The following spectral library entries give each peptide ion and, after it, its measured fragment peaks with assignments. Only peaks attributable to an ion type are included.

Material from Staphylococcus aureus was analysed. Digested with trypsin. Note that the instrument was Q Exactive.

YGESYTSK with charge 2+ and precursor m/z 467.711
129.102	5	y1-H2O
136.076	93	immonium Y
147.113	5	y1
187.071	3	internal-GE
193.097	9	a2
216.134	2	y2-H2O
217.082	1	internal-ES
221.092	15	b2
223.108	2	internal-SY-CO
234.145	15	y2
251.102	3	internal-SY
256.092	3	internal-GES-H2O
274.103	4	internal-GES
317.181	2	y3-H2O
334.139	3	internal-SYT-H2O
335.192	16	y3
350.134	2	b3
352.150	4	internal-SYT
409.172	2	a4
419.156	3	b4-H2O
437.169	2	b4
480.246	1	y4-H2O
498.254	11	y4
567.274	2	y5-H2O
585.288	33	y5
696.319	12	y6-H2O
714.330	25	y6
753.341	14	y7-H2O
771.351	100	y7
Estimated confidence: secure

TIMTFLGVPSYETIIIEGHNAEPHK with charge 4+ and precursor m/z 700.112
120.081	5	immonium F
136.075	7	immonium Y
157.097	7	internal-GV
185.092	9	internal-PS
187.144	38	a2
215.139	18	b2
235.118	9	internal-PH
284.171	4	y2
293.112	3	internal-YE
330.144	6	internal-PSY-H2O
346.179	4	b3
348.155	4	internal-PSY
362.152	6	internal-MTF-H2O
363.213	6	y3-H2O
380.164	4	internal-MTF
381.224	31	y3
419.228	4	internal-TFLG
429.216	5	b4-H2O
477.197	16	internal-PSYE
576.286	7	b5-H2O
578.244	8	internal-PSYET
581.304	4	y5
689.364	4	b6-H2O
691.327	9	internal-PSYETI
695.347	9	y6
746.389	23	b7-H2O
764.400	8	b7
832.403	6	y7
845.460	6	b8-H2O
889.426	20	y8
1000.454	5	y9-H2O
1018.468	23	y9
1131.552	33	y10
1226.627	5	y22^2+
1244.635	34	y11
1357.718	12	y12
1458.768	13	y13
1587.809	13	y14
1750.872	14	y15
1820.891	7	y16-NH3
1837.903	15	y16
1916.948	19	y17-H2O
1934.956	100	y17
Estimated confidence: secure

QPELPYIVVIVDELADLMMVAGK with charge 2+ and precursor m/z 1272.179
208.108	22	b2-H2O
233.128	19	internal-PY-CO
261.122	21	internal-PY
338.134	85	b3-NH3
374.207	31	internal-LPY
374.237	22	y4
450.233	61	b4-H2O
468.245	32	b4
473.274	39	internal-PYIV
572.341	40	internal-PYIVV
636.317	33	y6
711.332	53	b6-NH3
749.403	30	y7
824.418	42	b7-NH3
864.422	29	y8
923.493	33	b8-NH3
1021.579	29	b9-H2O
1263.174	100	precursor-H2O^2+
1292.617	30	y12
1391.684	71	y13
1504.771	57	y14
1603.841	46	y15
1702.911	43	y16
1815.976	35	y17
2076.109	55	y19
Estimated confidence: secure

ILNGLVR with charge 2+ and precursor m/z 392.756
158.092	1	y1-NH3
172.071	2	internal-NG
175.118	7	y1
199.180	23	a2
227.175	7	b2
257.160	5	y2-NH3
274.186	3	y2
285.155	8	internal-LNG
370.243	2	y3-NH3
384.223	1	internal-NGLV
387.270	1	y3
427.264	2	y4-NH3
444.292	16	y4
541.308	12	y5-NH3
558.334	100	y5
654.390	7	y6-NH3
671.417	43	y6
Estimated confidence: secure

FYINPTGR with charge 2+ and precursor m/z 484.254
120.081	32	immonium F
136.075	32	immonium Y
158.093	1	y1-NH3
175.118	4	y1
199.108	1	internal-PT
200.139	1	internal-IN-CO
215.624	2	y4^2+
228.134	4	internal-IN
232.140	1	y2
249.159	6	internal-YI-CO
277.156	1	internal-YI
283.143	70	a2
311.138	29	b2
316.159	2	y3-NH3
333.187	2	y3
391.197	1	internal-YIN
412.230	2	y4-H2O
413.214	8	y4-NH3
424.223	2	b3
430.240	62	y4
526.272	2	y5-H2O
527.256	8	y5-NH3
544.282	66	y5
657.366	100	y6
820.430	16	y7
Estimated confidence: secure